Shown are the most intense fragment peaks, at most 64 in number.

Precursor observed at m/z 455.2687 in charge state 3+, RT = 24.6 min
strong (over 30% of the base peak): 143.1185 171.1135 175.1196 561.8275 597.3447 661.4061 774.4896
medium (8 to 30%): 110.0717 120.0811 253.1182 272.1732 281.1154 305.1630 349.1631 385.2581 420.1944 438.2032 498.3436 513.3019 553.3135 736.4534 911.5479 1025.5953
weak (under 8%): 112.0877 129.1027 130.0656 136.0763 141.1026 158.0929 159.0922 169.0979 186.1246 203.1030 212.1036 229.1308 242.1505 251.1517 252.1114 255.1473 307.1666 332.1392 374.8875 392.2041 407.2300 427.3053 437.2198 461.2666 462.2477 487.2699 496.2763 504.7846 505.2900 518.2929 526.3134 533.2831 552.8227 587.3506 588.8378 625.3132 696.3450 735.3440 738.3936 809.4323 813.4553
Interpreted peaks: 175.1196 y1 +R, 272.1732 y2 +P, 385.2581 y3 +I, 498.3436 y4 +I, 661.4061 y5 +Y, 774.4896 y6 +L, 911.5479 y7 +H, 1025.5953 y8 +N, 513.3019 y8 2+, 561.8275 y9 2+ +P, 374.8875 y9 3+, 597.3447 y10 2+ +A, 171.1135 b2 +AV, 242.1505 b3 +A, 158.0929 y1-NH3, 255.1473 y2-NH3, 504.7846 y8-NH3 2+, 553.3135 y9-NH3 2+, 588.8378 y10-NH3 2+, 143.1185 a2, 141.1026 int AP-CO, 169.0979 int AP, 212.1036 int PN, 251.1517 int HL, 252.1114 int NH, 349.1631 int PNH, 462.2477 int PNHL, 625.3132 int PNHLY, 738.3936 int PNHLYI, 110.0717 immonium H, 112.0877 immonium R-NH3, 136.0763 immonium Y
Candidates, best first:
1. AVAPNHLYIIPR (prob. 99%)
Mods: none
Calculated mass: 1362.7772 Da
Precursor error: +5.2 ppm
Share of listed intensity explained: 74%
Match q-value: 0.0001
Precursor neutral mass: 1362.784 Da
Order not shown by the fragments: A1-V2

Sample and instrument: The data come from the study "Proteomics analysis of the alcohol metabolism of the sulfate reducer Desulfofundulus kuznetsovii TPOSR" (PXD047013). The sample originates from Desulfofundulus sp. TPOSR. Enzyme used for proteolysis: trypsin. Instrument: Orbitrap Exploris 480, HCD.